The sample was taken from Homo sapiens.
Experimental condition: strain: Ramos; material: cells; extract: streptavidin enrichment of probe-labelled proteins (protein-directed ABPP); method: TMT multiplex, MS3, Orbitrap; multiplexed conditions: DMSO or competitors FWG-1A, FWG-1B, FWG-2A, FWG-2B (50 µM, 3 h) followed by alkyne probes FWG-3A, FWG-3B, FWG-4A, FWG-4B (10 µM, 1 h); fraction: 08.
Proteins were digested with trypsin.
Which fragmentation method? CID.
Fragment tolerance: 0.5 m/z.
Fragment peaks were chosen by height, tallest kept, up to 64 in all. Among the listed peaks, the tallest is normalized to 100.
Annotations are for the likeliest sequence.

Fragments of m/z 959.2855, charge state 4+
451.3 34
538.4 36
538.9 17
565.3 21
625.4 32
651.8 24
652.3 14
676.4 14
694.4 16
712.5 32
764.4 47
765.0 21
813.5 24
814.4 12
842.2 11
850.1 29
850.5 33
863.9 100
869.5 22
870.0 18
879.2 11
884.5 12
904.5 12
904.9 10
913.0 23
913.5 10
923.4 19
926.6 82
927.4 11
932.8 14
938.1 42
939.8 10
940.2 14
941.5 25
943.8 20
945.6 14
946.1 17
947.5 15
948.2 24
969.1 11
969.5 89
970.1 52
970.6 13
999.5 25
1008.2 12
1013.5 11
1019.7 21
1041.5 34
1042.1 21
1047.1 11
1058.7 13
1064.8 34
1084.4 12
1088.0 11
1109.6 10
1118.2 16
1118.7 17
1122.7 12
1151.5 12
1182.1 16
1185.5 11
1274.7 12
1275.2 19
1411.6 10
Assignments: y1+ (451.3), y2+ (538.4), b4++ (538.9), y3+ (625.4), b6++ (651.8), y4-H2O+ (694.4), y4+ (712.5), b8++ (764.4), y5+ (813.5), y5+ M+1 (814.4), b2+ (850.5), b10++ (869.5), y6+ (884.5), b11++ (913.0), b12++ (969.5), y7+ (999.5), b4-H2O+ (1058.7), b15++ (1118.2), b16++ (1182.1), b18++ (1275.2)
Proposed peptide: (+304.21)-K(+304.21)LPEPEPQPLSLPSLQNASSLDATSSSK(+304.21)
ID confidence: firm
Molecular formula: C150[13C]21H284N36[15N]6O55 | Backbone bonds with an ion: 17 of 27 | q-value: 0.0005 | Protein match: DENN domain-containing protein 1C (DENND1C, Q8IV53) | Protein positions: 609-636 | Residues whose order the peaks leave open: K1-L2, P3-E4, P5-E6, P7-Q8, P9-L10, P13-L15, N17-A18, S19-L21